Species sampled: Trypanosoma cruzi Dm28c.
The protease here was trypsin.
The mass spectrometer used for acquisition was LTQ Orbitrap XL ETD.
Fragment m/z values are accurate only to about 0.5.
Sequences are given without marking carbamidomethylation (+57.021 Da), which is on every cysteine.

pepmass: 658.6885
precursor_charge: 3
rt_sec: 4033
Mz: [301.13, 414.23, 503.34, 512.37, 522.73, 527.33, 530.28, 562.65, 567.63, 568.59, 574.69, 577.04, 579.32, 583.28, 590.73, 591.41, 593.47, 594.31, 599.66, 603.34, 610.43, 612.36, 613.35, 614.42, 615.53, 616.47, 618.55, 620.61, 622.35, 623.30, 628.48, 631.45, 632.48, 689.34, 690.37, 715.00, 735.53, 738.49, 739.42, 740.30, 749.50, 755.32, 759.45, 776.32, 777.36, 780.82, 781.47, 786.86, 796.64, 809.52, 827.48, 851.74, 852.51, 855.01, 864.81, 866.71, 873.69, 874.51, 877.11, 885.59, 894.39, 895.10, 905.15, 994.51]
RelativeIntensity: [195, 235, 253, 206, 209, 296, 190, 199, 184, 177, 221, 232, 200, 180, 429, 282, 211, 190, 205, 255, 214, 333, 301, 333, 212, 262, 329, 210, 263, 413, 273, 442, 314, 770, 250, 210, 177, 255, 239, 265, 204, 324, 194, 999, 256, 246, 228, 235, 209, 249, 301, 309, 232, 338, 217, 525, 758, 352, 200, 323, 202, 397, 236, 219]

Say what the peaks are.
b3 301.13, b4 414.23, y4 503.34, b5 527.33, y11++ 574.69, y12++ 610.43, y6 689.34, y6 13C 690.37, b7-NH3 738.49, b7 755.32, y7 776.32, y7 13C 777.36, y15++ 780.82, b16++ 786.86, b8-NH3 809.52, b17-H2O++ 827.48, y17++ 894.39

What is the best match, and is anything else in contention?
SVNILDLAATTVSGETVQR
Match probability: 99%